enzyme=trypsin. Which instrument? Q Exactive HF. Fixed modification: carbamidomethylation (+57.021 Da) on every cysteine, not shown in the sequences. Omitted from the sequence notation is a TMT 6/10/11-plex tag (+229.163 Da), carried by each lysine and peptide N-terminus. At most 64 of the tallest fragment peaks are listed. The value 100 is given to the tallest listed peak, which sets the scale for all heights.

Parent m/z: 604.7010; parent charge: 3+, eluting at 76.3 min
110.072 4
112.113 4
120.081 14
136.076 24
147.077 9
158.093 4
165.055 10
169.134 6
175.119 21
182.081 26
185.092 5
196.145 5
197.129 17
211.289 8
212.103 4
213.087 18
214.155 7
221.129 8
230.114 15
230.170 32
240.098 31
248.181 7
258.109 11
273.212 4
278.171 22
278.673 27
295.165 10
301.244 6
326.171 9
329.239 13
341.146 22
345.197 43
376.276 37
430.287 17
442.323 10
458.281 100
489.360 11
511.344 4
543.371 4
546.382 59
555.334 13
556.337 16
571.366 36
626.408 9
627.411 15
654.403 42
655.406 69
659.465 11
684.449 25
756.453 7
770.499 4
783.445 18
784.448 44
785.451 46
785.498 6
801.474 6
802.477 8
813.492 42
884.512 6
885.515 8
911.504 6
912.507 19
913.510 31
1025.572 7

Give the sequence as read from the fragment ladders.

The precursor ion (m/z 604.7010, charge 3+) has a neutral mass of 1811.081 Da.

Starting from water plus a proton (19.018), the y series reads from the C-terminus:
y1 376.276: +357.258 = K(+229.16)
y2 489.360: +113.084 = L/I
y3 546.382: +57.022 = G
y4 659.465: +113.083 = L/I
Last y ion to MH+: 1152.62 = a stretch that the mass alone does not identify

b-ion series, N-terminus onward, starting at 1.007 (a proton):
b1 329.239: +328.232 = V with the terminal +229.16
b2 442.323: +113.084 = L/I
b3 571.366: +129.043 = E
b4 684.449: +113.083 = L/I
b5 813.492: +129.043 = E
b7 1025.572: +212.080 = a gap (could be D + P, in either order)

Given the precursor mass, the b ion at 1025.572 and the y ion at 659.465 break bonds that are 128.06 apart: Q

Sequence with mass gaps: VLELE[212.080 Da]QLGLK. Any L could be I.

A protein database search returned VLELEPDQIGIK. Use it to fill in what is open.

212.080 = PD (calculated 212.080)
Total: 1811.081 Da calculated, 1811.081 Da from the precursor.

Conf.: very high, 99%
Interpreted peaks: 376.276 (y1), 489.360 (y2), 546.382 (y3), 659.465 (y4), 329.239 (b1), 442.323 (b2), 571.366 (b3), 684.449 (b4), 813.492 (b5), 1025.572 (b7), 770.499 (y5-NH3), 301.244 (a1), 543.371 (a3), 785.498 (a5), 341.146 (int PDQ), 230.170 (intact tag)
Looks chimeric with: DIPVEQLY (2+, m/z 603.33): 182.081 (y1), 295.165 (y2), 458.281 (b2), 555.334 (b3), 654.403 (b4), 783.445 (b5), 911.504 (b6)